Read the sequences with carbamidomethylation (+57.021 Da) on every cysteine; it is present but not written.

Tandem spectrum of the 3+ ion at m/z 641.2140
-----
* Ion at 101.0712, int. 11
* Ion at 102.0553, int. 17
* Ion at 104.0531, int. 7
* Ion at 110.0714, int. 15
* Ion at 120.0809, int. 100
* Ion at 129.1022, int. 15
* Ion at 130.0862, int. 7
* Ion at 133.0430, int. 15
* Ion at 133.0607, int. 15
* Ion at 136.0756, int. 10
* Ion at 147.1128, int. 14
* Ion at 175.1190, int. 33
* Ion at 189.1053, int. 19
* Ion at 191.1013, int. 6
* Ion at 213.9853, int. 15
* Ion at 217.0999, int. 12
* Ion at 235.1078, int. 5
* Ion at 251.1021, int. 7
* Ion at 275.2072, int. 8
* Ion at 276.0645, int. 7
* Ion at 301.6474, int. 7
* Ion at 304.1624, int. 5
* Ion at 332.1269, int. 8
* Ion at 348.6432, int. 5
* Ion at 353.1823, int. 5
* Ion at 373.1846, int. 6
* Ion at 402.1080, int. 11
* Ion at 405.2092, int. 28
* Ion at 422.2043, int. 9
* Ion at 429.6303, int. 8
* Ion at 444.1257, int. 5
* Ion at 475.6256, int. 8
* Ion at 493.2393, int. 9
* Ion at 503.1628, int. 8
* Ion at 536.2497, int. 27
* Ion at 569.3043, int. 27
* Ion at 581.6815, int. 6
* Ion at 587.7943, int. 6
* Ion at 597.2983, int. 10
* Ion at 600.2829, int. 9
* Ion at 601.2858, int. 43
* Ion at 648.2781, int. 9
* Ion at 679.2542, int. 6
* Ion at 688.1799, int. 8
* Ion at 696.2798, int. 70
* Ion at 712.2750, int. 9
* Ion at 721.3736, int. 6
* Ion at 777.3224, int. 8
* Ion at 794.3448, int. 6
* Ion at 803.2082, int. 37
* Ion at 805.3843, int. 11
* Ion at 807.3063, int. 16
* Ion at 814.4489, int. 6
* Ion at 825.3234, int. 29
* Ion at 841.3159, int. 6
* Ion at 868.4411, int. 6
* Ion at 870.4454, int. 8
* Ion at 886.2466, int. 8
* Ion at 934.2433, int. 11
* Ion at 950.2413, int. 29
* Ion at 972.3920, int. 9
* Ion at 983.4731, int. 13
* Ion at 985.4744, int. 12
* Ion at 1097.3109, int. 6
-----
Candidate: DCCHDDM(ox)FECMTER [confident, 99%]
Molecular formula: C72H108N22O30S5
Calculated mass: 1920.6205 Da
Error: -0.2 ppm
Backbone bonds with an ion: 10 of 13
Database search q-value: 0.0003
Measured neutral mass: 1920.620 Da
Residues the ladder does not order: D1-C2, C3-D5
Ions assigned: 102.0553: Imm-E, 104.0531: Imm-M, 110.0714: Imm-H, 120.0809: Imm-F, 133.0430: Imm-C(cam), 175.1190: y1, 276.0645: b2, 304.1624: y2, 348.6432: y5++, 402.1080: b6++, 405.2092: y3, 475.6256: b7++, 536.2497: y4, 679.2542: y5-NH3, 688.1799: b5, 696.2798: y5, 803.2082: b6, 807.3063: y6-H2O, 825.3234: y6, 886.2466: b7-CH4SO, 950.2413: b7, 972.3920: y7, 1097.3109: b8

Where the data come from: The analysed material came from Xenopus laevis. For digestion, trypsin was used. For these measurements the instrument was Q Exactive HF-X and fragmentation was done by HCD.